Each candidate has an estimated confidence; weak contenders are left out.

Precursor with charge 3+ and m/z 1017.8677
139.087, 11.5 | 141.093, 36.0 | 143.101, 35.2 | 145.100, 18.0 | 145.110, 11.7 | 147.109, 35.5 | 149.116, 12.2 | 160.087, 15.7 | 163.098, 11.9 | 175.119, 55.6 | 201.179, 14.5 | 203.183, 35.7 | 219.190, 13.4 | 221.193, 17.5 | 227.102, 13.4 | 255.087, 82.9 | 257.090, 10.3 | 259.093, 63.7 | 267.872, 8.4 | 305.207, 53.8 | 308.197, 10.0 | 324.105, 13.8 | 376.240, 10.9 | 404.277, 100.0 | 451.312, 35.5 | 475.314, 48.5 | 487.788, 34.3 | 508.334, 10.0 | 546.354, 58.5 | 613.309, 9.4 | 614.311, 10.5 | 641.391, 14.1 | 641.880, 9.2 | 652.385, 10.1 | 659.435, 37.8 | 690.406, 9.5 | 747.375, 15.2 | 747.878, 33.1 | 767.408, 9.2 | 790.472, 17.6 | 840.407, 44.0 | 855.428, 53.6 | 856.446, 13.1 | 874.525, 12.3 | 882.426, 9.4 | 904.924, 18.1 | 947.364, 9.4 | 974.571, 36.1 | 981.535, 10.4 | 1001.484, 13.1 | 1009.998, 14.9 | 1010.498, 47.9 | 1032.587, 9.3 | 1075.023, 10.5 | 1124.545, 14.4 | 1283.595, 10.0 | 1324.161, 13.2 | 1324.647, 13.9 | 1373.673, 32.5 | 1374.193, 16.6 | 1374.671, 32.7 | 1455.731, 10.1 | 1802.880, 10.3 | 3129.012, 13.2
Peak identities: {"175.12": "y1+", "404.28": "b1+", "475.31": "b2+", "546.35": "b3+", "613.31": "y4+", "614.31": "y4+ isotope", "659.44": "b4+", "747.38": "y13++", "747.88": "y13++ isotope", "790.47": "b5+", "840.41": "y15++", "855.43": "y6+", "904.92": "y16++", "1001.48": "y18-NH3++", "1010.00": "y18++", "1010.50": "y18++ isotope", "1032.59": "b7+", "1124.55": "y9+", "1324.16": "y24++"}
Call: [iTRAQ8plex]-VAAIMLEPLQ[Deamidated]GEGGVRPGDIEYFQR via the M+1 peak (0.90)
PTMs: an iTRAQ 8-plex tag on the N-terminus and deamidation on Q10 | Theoretical neutral mass: 3049.5850 Da | Intensity explained: 40% | Bond coverage: 13 of 24 | Protein: Acetylornithine aminotransferase (argD, B0JV60) | Order taken from the database: L6-E7, P8-L9, G11-E12, G13-R16, P17-D19, I20-E21, Y22-Q24

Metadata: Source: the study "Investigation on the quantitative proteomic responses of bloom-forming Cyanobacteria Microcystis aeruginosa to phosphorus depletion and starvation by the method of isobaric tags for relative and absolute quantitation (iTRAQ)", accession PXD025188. This sample is of Microcystis aeruginosa origin. The sample: strain: FACHB-905; material: cells; medium: BG-11 with varied phosphorus; time: 7 days; mixed conditions: phosphorus 5.4 mg/L (2 replicates), 0.054 mg/L (3 replicates), 0 mg/L (3 replicates); fraction: SCX fraction 7. Proteins were digested with trypsin. Fragmentation was carried out by HCD, with Q Exactive HF as the instrument.